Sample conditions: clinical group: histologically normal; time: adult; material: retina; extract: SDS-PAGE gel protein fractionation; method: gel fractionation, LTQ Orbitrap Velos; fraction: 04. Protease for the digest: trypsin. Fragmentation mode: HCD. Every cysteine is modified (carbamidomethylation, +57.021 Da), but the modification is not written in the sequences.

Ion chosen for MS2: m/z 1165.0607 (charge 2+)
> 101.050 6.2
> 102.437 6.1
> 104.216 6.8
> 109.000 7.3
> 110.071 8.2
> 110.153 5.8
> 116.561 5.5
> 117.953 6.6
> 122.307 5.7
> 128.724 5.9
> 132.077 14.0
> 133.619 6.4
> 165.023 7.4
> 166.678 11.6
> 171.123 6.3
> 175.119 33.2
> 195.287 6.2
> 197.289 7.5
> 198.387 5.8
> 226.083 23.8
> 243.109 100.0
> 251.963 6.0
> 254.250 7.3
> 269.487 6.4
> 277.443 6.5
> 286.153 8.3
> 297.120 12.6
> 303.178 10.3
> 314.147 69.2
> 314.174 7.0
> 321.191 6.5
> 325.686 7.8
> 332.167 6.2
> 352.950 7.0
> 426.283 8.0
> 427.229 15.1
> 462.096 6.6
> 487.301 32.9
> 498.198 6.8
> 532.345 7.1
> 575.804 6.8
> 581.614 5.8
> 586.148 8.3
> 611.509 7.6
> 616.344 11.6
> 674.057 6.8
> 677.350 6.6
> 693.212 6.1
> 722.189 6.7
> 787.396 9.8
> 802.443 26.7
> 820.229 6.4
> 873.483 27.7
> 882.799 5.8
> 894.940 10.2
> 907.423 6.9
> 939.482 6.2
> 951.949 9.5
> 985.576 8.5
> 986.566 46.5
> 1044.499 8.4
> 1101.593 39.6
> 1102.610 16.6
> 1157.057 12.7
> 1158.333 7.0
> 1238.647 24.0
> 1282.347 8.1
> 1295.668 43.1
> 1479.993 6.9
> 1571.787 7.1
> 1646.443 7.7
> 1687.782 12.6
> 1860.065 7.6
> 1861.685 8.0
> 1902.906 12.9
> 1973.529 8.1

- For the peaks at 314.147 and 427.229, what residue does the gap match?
  Measured gap 113.082 versus residue mass 113.084: a match to leucine or isoleucine (L/I).

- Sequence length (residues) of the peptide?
  21 residues.

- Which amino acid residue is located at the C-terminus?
  Arginine (R)

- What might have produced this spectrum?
  NQALNTDNYGHDLASVQ[Deamidated]ALQR
Estimated probability: 0.99
Not ruled out: none

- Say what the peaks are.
  immonium H = 110.071; y1 = 175.119; b2-NH3 = 226.083; b2 = 243.109; a3 = 286.153; b3-NH3 = 297.120; y2 = 303.178; b3 = 314.147; Q[Deamidated]AL internal = 314.174; b4 = 427.229; y4 = 487.301; y5 = 616.344; y7 = 802.443; y8 = 873.483; y16(2+) = 894.940; y17(2+) = 951.949; y9 = 986.566; y10 = 1101.593; y11 = 1238.647; y12 = 1295.668; y15 = 1687.782; y17 = 1902.906